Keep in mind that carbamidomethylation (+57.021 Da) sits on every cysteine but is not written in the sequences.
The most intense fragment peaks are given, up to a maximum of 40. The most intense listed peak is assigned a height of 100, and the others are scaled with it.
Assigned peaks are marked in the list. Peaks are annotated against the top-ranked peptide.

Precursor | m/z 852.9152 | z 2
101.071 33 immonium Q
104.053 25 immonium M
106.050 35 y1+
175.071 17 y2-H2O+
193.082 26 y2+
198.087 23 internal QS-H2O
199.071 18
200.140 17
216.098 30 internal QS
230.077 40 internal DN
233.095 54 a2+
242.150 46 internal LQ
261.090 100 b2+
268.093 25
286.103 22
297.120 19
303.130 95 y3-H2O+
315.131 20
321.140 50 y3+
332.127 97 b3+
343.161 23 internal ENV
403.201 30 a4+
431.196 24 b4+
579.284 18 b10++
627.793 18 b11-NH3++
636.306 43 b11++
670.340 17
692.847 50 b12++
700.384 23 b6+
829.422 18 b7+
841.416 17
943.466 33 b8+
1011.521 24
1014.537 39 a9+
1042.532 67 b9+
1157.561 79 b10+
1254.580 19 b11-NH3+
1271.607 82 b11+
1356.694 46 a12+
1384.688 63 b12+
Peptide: MEAVLRENVDNLQSS (99%)
Mods: none
Monoisotopic mass: 1703.8148 Da
Error: +0.6 ppm
Explained intensity: 88%
Backbone bonds with an ion: 12 of 14
Source protein: Apolipoprotein A-IV (APOA4, M3W955)
Position in protein: 164-178
Taxon: Felis catus
Neutral mass: 1703.816 Da

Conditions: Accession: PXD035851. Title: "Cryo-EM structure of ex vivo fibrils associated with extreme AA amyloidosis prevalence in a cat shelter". The biological source of the sample is Felis catus. Experimental condition: strain: domestic short hair; material: kidney; health: AA amyloidosis with renal failure; setting: animal shelter. Protease used: trypsin. The spectra come from Q Exactive, and fragmentation was by HCD.